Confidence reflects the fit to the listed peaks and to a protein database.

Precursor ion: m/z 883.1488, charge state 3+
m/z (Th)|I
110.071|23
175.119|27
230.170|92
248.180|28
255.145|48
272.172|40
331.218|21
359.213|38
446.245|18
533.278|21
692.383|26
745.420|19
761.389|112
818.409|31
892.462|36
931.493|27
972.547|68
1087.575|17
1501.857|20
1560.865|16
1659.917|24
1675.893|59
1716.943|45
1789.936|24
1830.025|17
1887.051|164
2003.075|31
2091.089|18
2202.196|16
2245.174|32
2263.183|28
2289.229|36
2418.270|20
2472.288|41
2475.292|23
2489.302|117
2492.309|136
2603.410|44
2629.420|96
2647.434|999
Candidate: (tmt)-ESSLDGLGGTGK(tmt)DNLTSATLPR - very high, 99%
Modifications: a TMT 6/10/11-plex tag on the N-terminus and a TMT 6/10/11-plex tag on K12
Molecular formula: C106[13C]8H193N29[15N]2O40
Calculated mass: 2646.4230 Da
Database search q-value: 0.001
Protein: RelA-associated inhibitor (PPP1R13L, Q8WUF5)
Measured neutral mass: 2646.425 Da
What each peak is:
m/z 175.119: y1
m/z 230.170: intact tag
m/z 255.145: y2-NH3
m/z 272.172: y2
m/z 331.218: a1
m/z 359.213: b1
m/z 446.245: b2
m/z 533.278: b3
m/z 745.420: y7
m/z 761.389: b5
m/z 818.409: b6
m/z 931.493: b7
m/z 972.547: y9
m/z 1087.575: y10
m/z 1501.857: y12
m/z 1560.865: b12
m/z 1659.917: y14
m/z 1675.893: b13
m/z 1716.943: y15
m/z 1789.936: b14
m/z 1830.025: y16
m/z 1887.051: y17
m/z 2091.089: b17
m/z 2202.196: y20
m/z 2245.174: b19-H2O
m/z 2263.183: b19
m/z 2289.229: y21
m/z 2647.434: p

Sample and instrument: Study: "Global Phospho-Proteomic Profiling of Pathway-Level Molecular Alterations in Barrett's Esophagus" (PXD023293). The sample under study is from Homo sapiens. Protein cleavage by trypsin. The measurements were made on Q Exactive HF-X. Charge deconvolution was applied to those fragments whose charge was readable.